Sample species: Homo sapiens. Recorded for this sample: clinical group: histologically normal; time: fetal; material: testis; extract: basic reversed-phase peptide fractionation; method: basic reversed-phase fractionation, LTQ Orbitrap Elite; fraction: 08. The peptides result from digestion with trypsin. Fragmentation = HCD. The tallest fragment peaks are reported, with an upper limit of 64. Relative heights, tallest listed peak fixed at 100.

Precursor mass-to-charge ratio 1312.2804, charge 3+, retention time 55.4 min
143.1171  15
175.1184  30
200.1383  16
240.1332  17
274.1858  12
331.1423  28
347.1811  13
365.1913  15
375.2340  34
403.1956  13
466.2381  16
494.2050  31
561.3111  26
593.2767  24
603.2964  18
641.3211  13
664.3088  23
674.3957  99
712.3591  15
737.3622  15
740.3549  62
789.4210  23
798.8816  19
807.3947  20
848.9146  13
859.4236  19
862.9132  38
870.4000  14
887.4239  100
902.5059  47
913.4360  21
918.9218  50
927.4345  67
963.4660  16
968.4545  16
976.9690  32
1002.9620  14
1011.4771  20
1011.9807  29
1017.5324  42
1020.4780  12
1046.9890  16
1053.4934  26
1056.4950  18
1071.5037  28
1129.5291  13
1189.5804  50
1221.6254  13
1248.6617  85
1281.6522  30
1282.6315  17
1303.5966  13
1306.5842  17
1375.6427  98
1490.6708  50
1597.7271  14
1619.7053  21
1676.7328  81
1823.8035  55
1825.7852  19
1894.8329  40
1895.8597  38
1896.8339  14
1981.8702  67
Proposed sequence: NLHTHHFPSPLSNNQEVSAFGEDGEGDDLDLWTVR with an M+1 precursor (confidence 90%)
PTMs: none
Elemental formula: C171H249N49O59
Calculated monoisotopic mass: 3932.7990 Da
Protein: Stromal cell-derived factor 2-like protein 1 (SDF2L1, Q9HCN8)
Position in protein: 114-148
Organism: Homo sapiens
Interpreted peaks:
  175.1184 y1
  200.1383 a2
  274.1858 y2
  347.1811 b3-18
  365.1913 b3
  375.2340 y3
  466.2381 b4
  561.3111 y4
  603.2964 b5
  641.3211 b11^2
  674.3957 y5
  712.3591 a6
  740.3549 b6
  789.4210 y6
  798.8816 b14^2
  859.4236 a7
  862.9132 b15^2
  870.4000 b7-17
  887.4239 b7
  902.5059 y7
  918.9218 b16-17^2
  927.4345 b16^2
  968.4545 b17-17^2
  976.9690 b17^2
  1011.4771 b18-18^2
  1011.9807 b18-18^2 M+1
  1017.5324 y8
  1020.4780 b18^2
  1046.9890 b19-18^2
  1053.4934 b9-18
  1071.5037 b9
  1129.5291 b20^2
  1189.5804 y10
  1281.6522 b11
  1375.6427 y12
  1490.6708 y13
  1597.7271 y29^2
  1619.7053 y14
  1676.7328 y15
  1823.8035 y16
  1894.8329 y17
  1981.8702 y18